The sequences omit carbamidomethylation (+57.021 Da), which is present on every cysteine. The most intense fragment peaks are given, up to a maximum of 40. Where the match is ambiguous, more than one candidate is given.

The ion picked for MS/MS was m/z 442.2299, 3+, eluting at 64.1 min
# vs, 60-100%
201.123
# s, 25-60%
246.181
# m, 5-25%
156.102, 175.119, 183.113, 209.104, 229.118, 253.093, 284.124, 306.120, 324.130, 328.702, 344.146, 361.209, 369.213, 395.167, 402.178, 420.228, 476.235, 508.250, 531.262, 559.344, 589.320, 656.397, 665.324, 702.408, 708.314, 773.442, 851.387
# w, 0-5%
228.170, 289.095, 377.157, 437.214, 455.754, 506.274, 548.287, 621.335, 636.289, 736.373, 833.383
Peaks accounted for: 246.181 -> y2; 361.209 -> y3; 476.235 -> y4; 589.320 -> y5; 702.408 -> y6; 773.442 -> y7; 455.754 -> y8^2; 229.118 -> b2; 228.170 -> y2-H2O; 201.123 -> a2; 209.104 -> HA internal; 253.093 -> DH internal; 324.130 -> ADH internal; 344.146 -> LN(+0.98)D internal; 395.167 -> ADHA internal; 437.214 -> IADH internal
Leading candidate: DIADHAILN(+0.98)DVK, probability 99%
PTMs: deamidation on N9
Precursor mass error: +0.6 ppm
Cleavages seen: 8 of 11
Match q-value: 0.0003
Source protein: Apolipoprotein B-100 isoform X1 (apobb.1, A0A1S3M8X5)
Precursor neutral mass: 1323.668 Da
Residues whose order the peaks leave open: D1-I2, A3-D4, V11-K12

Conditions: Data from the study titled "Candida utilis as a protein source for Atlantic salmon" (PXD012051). The sample analysed here came from Salmo salar. Atlantic salmon were fed a fishmeal control diet or diets with soybean meal and/or Candida utilis yeast to study distal intestine responses and plasma proteome changes. Plasma from four fish per diet (fishmeal, soybean meal, soybean meal plus 200 g/kg C. utilis, fishmeal plus 200 g/kg C. utilis) was sampled after 30 days of feeding and analysed by label-free proteomics. Plasma diluted to 40 µg protein, in-solution trypsin digestion, ZipTip C18 cleanup; nanoLC on 50 cm Acclaim PepMap C18 coupled to Q Exactive, DDA top-10 HCD, label-free MS1 quantification with MaxQuant. Experimental condition: material: blood plasma. The protease used was trypsin. Measured on Q Exactive.